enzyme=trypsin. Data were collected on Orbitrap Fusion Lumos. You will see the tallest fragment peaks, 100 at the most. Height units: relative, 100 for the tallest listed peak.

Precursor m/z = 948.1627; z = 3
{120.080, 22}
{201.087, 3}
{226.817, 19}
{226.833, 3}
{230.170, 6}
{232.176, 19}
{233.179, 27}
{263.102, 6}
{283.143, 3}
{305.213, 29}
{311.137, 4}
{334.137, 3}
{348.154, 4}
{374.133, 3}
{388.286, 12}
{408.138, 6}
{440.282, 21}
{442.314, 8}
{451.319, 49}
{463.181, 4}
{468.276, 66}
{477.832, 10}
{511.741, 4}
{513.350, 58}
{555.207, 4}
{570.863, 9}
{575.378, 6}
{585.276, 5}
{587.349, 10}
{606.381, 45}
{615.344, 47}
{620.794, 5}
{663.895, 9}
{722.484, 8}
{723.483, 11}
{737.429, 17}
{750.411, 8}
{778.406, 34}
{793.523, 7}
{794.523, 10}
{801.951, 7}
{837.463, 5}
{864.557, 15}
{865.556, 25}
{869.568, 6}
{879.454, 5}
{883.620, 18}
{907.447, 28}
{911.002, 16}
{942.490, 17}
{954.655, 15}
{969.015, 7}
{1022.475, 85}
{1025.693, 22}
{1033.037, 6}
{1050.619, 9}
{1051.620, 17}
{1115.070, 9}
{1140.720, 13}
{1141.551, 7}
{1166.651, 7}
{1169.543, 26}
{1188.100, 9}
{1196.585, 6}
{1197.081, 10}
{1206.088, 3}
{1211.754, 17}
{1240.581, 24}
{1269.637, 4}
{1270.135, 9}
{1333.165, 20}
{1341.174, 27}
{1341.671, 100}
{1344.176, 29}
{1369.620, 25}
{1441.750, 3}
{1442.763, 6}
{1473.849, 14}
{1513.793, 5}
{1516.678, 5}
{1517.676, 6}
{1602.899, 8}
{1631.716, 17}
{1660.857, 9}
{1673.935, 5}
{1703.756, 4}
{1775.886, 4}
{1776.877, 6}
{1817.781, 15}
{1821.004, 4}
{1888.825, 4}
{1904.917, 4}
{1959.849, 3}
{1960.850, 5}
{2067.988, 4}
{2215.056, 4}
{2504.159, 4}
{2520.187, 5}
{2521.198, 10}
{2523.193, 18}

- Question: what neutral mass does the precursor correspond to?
  2841.466 Da, which is the difference m/z − 1.00728 multiplied by 3.

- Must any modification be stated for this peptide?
  Yes, this peptide has a TMTpro tag on the N-terminus, a TMTpro tag on K15 and a TMTpro tag on K16.

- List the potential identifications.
  (+304.21)-YFYEDFAEFDADAAK(+304.21)K(+304.21)
Est. probability: 99%

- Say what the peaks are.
  120.08 = Imm-F | 201.09 = int AE | 263.10 = int DF | 283.14 = int FY-CO | 305.21 = tag ion | 311.14 = int FY | 334.14 = int DFA | 348.15 = int FAE | 408.14 = int YED | 440.28 = a1+ | 442.31 = y2++ | 451.32 = y1+ | 463.18 = int EDFA | 468.28 = b1+ | 477.83 = y3++ | 513.35 = y4++ | 555.21 = int FYED | 570.86 = y5++ | 575.38 = int AAK(+304.21) | 587.35 = a2+ | 606.38 = y6++ | 615.34 = b2+ | 663.90 = y7++ | 737.43 = y8++ | 750.41 = a3+ | 778.41 = b3+ | 801.95 = y9++ | 837.46 = y10++ | 879.45 = a4+ | 883.62 = y2+ | 907.45 = b4+ | 911.00 = y11++ | 942.49 = prec-NH3+++ | 954.66 = y3+ | 1022.48 = b5+ | 1025.69 = y4+ | 1033.04 = y13++ | 1140.72 = y5+ | 1141.55 = a6+ | 1169.54 = b6+ | 1188.10 = y15++ | 1196.59 = b15++ | 1197.08 = b15++ iso1 | 1211.75 = y6+ | 1240.58 = b7+ | 1369.62 = b8+ | 1473.85 = y8+ | 1516.68 = b9+ | 1517.68 = b9+ iso1 | 1602.90 = y9+ | 1631.72 = b10+ | 1673.94 = y10+ | 1817.78 = b12+ | 1821.00 = y11+ | 1888.83 = b13+ | 1959.85 = b14+ | 1960.85 = b14+ iso1

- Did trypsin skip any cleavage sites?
  Count: 1. Location: after K15.